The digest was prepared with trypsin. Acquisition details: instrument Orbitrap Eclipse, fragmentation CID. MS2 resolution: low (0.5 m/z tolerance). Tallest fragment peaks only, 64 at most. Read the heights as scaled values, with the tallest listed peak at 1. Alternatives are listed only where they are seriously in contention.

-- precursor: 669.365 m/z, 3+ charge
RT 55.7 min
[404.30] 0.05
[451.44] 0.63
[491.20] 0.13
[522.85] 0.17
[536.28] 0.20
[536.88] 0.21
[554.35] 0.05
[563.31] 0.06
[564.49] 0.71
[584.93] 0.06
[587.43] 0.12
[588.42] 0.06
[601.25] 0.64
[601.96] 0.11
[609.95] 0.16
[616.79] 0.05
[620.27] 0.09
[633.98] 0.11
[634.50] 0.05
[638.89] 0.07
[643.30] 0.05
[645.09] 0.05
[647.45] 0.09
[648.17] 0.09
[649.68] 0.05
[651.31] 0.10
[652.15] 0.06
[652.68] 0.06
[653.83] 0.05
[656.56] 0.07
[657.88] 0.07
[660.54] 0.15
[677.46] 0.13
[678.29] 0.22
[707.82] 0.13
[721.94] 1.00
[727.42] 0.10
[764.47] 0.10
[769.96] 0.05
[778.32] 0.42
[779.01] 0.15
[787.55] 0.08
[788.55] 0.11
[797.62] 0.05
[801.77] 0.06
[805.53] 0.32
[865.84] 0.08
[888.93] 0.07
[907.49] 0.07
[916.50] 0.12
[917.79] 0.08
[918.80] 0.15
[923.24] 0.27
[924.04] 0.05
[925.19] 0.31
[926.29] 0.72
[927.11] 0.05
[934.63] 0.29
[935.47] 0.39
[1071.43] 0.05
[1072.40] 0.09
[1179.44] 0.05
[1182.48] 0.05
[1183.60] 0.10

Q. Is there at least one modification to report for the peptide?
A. Yes, this peptide has a TMTpro tag on the N-terminus, carbamidomethylation on C2, carbamidomethylation on C5 and a TMTpro tag on K11.

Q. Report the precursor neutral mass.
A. Multiplying (m/z − 1.00728) by 3 gives a neutral mass of 2005.073 Da.

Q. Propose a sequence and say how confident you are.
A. [TMTpro]-VC[Carbamidomethyl]NPC[Carbamidomethyl]HEQLIK[TMTpro], 99%

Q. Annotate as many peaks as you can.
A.
404.30 → b1
451.44 → y1
536.28 → y6(2+) or a2
564.49 → y2
601.25 → b7(2+)
660.54 → y3-NH3 or b3-H2O
677.46 → y3
678.29 → b3
721.94 → y9(2+) or b9(2+)
778.32 → b10(2+)
787.55 → y4-H2O
788.55 → y4-NH3
805.53 → y4
934.63 → y5
935.47 → b5
1072.40 → b6
1183.60 → b7-H2O

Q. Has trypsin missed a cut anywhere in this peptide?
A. No, none.

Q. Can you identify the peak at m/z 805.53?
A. m/z 805.53 is labelled y4, which refers to the last 4 residues (QLIK), charge 1+.

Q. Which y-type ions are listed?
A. y1, y2, y3, y4 and y5.

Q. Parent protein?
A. Isoform 2 of Protein RUFY3 (Rufy3, Q9D394-2), residues 652 to 662 (other genes whose proteins hold it: 1).